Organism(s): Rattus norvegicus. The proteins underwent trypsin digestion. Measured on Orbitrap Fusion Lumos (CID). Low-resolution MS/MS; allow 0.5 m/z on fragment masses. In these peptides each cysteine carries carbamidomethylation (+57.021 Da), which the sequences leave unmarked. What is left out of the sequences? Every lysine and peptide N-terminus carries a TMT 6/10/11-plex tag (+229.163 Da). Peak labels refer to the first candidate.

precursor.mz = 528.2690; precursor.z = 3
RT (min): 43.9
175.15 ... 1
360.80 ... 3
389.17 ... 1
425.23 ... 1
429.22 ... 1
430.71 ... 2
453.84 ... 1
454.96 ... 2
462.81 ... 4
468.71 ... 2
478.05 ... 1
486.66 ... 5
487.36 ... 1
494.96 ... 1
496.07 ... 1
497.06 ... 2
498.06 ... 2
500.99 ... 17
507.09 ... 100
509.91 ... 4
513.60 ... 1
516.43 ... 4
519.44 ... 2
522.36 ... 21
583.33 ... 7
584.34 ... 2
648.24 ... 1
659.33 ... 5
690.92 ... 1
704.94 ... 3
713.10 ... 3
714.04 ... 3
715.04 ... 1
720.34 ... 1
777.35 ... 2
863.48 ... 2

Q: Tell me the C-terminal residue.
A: R (arginine).

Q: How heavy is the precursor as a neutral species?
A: Evaluating 3 × (m/z − 1.00728) gives 1581.785 Da.

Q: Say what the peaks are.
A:
  583.33 y5
  360.80 y6 2+ +H
  462.81 y8 2+ +M[Oxidation]G
  659.33 b4
  500.99 b7 2+ +M[Oxidation]GH
  704.94 b11 2+
  522.36 parent-H2O 3+
  584.34 y5 M+1

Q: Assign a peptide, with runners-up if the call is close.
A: AQTEM[Oxidation]GHGTHLR
Confidence in the match: confident
Alternatives: -

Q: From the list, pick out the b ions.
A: b4, b7 and b11.

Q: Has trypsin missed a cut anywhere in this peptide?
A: There are none.

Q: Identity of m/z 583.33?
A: The peak at m/z 583.33 comes from y5, that is, the last 5 residues (GTHLR), charge 1+.

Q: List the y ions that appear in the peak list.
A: y5, y6 and y8.